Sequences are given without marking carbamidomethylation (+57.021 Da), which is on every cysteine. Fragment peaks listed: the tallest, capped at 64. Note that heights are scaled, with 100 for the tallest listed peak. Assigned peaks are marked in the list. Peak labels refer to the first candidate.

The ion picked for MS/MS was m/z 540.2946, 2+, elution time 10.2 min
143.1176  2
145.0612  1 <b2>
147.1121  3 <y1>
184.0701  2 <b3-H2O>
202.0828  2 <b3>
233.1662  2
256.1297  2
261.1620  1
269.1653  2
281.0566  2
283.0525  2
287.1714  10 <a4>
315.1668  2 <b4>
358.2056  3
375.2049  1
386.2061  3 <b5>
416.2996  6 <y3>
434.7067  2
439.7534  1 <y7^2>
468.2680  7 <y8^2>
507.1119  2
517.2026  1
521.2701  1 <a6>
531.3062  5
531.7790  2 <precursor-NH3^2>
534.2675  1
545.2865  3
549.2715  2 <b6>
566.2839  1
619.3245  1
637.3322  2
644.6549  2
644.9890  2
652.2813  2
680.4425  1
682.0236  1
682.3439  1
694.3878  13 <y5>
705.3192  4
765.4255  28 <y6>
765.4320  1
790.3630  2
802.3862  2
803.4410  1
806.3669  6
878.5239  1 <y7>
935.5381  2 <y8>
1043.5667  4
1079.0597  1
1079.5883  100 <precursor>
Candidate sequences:
- GSGIAYDIRK, probability 0.99
Modifications: none; Calculated mass: 1078.5771 Da; Precursor mass error: -2.3 ppm; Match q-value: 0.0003; Measured neutral mass: 1078.575 Da; Order not fixed by the main ion series: G1-S2, I8-R9

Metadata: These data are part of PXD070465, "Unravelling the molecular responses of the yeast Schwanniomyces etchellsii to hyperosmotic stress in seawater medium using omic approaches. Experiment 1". The sample: organism: Schwanniomyces etchellsii; strain: CECT 11406; material: yeast cells. Digestion: trypsin. Mass spectrometer used: TripleTOF 6600+.